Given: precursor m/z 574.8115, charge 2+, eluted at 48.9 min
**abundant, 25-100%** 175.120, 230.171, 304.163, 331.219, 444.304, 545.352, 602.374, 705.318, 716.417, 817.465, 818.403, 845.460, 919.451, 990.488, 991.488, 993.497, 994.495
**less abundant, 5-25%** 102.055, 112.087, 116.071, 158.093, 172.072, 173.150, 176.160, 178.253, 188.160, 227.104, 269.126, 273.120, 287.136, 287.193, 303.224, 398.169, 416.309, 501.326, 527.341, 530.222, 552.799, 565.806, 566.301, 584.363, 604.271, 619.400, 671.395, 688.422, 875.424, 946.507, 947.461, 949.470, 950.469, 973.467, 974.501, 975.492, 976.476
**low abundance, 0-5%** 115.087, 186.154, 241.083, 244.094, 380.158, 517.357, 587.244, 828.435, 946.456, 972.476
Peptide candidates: {"(tmt)-TLTGNEER": "99%"}
Elemental formula: C44[13C]4H82N13[15N]O18
Theoretical neutral mass: 1147.6036 Da
Precursor error: +4.2 ppm
Backbone bonds with an ion: 7 of 7
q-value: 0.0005
Specificity: one end was not made by the enzyme
Residues whose order the peaks leave open: none
Annotated peaks: y1 = 175.120, y2 = 304.163, y5 = 604.271, y6 = 705.318, y7 = 818.403, b1 = 331.219, b2 = 444.304, b3 = 545.352, b4 = 602.374, b5 = 716.417, b6 = 845.460, b7 = 974.501, y1-NH3 = 158.093, y2-NH3 = 287.136, y4-NH3 = 530.222, y5-NH3 = 587.244, b3-H2O = 527.341, b4-H2O = 584.363, b6-NH3 = 828.435, a1 = 303.224, a2 = 416.309, a3 = 517.357, a5 = 688.422, a6 = 817.465, a7 = 946.507, prec-H2O^2 = 565.806, prec-NH3^2 = 566.301, int GN = 172.072, int NE = 244.094, int TGN = 273.120, imm(E) = 102.055, imm(R-NH3) = 112.087, cleaved tag = 230.171

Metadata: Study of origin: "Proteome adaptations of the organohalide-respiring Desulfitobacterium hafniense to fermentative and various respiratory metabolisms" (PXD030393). organism=Desulfitobacterium hafniense DCB-2. The sample: strain: DCB-2; material: cells; extract: OFF-Gel peptide fraction; fraction: 02. Digestion: trypsin. The spectra come from Orbitrap Fusion Lumos, and fragmentation was by HCD.